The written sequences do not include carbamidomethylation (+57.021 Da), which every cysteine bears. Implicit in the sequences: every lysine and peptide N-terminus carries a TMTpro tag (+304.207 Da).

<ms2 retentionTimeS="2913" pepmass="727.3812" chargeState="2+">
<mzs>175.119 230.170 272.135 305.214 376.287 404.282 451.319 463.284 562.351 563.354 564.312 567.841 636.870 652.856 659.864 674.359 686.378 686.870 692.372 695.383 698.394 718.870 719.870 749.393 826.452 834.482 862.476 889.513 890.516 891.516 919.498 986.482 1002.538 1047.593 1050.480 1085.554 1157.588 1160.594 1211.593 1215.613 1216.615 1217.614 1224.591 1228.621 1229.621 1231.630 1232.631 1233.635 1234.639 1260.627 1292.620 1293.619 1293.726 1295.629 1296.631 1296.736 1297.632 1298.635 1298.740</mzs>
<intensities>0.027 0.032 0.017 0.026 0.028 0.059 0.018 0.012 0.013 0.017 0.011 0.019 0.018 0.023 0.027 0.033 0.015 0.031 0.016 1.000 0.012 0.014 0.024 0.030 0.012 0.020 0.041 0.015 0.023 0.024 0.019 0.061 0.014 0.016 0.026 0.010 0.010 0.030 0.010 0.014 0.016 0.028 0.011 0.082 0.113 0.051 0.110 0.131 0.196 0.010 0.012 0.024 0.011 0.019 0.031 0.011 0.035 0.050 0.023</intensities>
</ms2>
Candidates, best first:
1. VCQGIGM(ox)VNR (fairly high, 90%)
PTMs: oxidation on M7
Elemental formula: C53[13C]7H105N17[15N]2O18S2
Monoisotopic mass: 1452.7502 Da
Error: -1.6 ppm
Intensity explained: 52%
Bonds covered: 7 of 9
Neutral mass: 1452.748 Da
Residues whose order the peaks leave open: M7-N9
Identified fragments: 175.119 = y1, 272.135 = y2-NH3, 305.214 = tag ion, 376.287 = a1, 404.282 = b1, 564.312 = b2, 674.359 = b3-H2O, 692.372 = b3, 695.383 = parent-CH4SO++, 698.394 = y7-CH4SO, 718.870 = parent-NH3++, 749.393 = b4, 826.452 = y8-CH4SO, 834.482 = a5, 862.476 = b5, 919.498 = b6, 986.482 = y9-CH4SO, 1002.538 = b7-CH4SO, 1050.480 = y9

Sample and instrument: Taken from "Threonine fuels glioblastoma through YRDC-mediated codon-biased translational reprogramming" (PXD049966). Origin (species): Homo sapiens. Sample details: strain: GSC456; material: glioblastoma stem cells; health: glioblastoma; fraction: 04. The sample was digested using trypsin. The instrument was Orbitrap Fusion Lumos, and the fragmentation method was HCD.